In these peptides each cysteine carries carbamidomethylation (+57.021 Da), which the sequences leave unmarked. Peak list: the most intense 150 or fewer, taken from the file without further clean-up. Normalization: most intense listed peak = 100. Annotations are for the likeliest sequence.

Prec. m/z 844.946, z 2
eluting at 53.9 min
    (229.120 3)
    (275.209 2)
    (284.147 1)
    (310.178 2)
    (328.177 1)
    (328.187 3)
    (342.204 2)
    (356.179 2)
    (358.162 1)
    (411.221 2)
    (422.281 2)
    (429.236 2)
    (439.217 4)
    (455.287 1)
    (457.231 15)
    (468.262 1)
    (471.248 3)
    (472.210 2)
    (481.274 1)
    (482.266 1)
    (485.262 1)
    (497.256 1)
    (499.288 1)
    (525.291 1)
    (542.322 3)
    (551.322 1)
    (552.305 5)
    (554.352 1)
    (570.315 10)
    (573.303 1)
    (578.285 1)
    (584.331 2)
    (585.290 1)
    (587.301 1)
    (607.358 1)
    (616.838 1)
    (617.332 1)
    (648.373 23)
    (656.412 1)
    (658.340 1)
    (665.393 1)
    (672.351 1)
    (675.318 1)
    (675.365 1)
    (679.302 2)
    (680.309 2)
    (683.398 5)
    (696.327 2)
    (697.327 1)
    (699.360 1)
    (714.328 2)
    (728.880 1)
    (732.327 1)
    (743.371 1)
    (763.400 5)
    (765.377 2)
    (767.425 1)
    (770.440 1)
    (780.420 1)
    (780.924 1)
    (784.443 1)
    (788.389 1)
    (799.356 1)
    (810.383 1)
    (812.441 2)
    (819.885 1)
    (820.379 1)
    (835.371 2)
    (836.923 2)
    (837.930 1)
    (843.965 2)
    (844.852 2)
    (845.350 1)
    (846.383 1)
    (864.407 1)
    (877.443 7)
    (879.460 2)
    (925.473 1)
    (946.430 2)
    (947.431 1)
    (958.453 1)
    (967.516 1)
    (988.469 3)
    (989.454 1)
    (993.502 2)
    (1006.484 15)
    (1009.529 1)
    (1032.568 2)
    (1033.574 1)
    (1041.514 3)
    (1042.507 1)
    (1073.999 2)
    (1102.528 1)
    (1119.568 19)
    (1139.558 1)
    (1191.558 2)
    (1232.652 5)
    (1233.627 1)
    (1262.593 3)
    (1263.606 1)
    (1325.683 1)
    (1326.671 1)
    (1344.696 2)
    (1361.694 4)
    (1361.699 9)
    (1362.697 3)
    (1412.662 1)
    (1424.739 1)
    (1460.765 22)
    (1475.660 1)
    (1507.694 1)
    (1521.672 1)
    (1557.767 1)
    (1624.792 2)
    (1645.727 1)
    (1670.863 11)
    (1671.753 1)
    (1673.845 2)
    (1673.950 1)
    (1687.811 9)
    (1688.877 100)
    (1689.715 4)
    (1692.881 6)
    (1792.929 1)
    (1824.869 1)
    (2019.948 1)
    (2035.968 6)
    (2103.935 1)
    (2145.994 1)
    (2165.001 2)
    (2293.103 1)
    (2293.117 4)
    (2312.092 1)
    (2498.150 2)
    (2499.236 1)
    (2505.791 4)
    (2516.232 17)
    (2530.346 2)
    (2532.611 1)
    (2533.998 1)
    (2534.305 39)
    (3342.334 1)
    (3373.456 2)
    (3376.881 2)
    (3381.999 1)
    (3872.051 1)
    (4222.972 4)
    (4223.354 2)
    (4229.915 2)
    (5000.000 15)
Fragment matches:
* 275.209 = y2 +KK
* 422.281 = y3 +F
* 551.322 = y4 +E
* 648.373 = y5 +P
* 763.400 = y6 +D
* 877.443 = y7 +N
* 1006.484 = y8 +E
* 1119.568 = y9 +L
* 1232.652 = y10 +I
* 1361.694 = y11 +E
* 1460.765 = y12 +V
* 780.420 = y13^2+ +V
* 229.120 = b2 +EV
* 328.187 = b3 +V
* 457.231 = b4 +E
* 570.315 = b5 +I
* 683.398 = b6 +L
* 812.441 = b7 +E
* 1041.514 = b9 +ND
* 988.469 = y8-H2O
* 989.454 = y8-NH3
* 672.351 = y11-H2O^2+
* 310.178 = b3-H2O
* 552.305 = b5-H2O
* 665.393 = b6-H2O
* 429.236 = a4
* 542.322 = a5
* 784.443 = a7
* 1688.877 = p
* 342.204 = int VEI
* 455.287 = int VEIL
* 485.262 = int EILE
* 780.924 = y13^2+ M+1
* 1362.697 = y11 M+1
Rank 1: EVVEILENDPEFKK (0.99)
Formula: C76H121N17O26
Theoretical neutral mass: 1687.8669 Da
Backbone bonds with an ion: 12 of 13
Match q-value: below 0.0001
Residues whose order the peaks leave open: none

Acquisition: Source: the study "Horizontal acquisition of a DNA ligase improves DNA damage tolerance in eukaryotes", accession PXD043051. The sample analysed here came from Adineta vaga. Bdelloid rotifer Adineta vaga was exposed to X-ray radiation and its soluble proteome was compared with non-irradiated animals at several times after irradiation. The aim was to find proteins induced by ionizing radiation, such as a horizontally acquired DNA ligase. Protease used: trypsin. The experiment used timsTOF Pro as its mass spectrometer.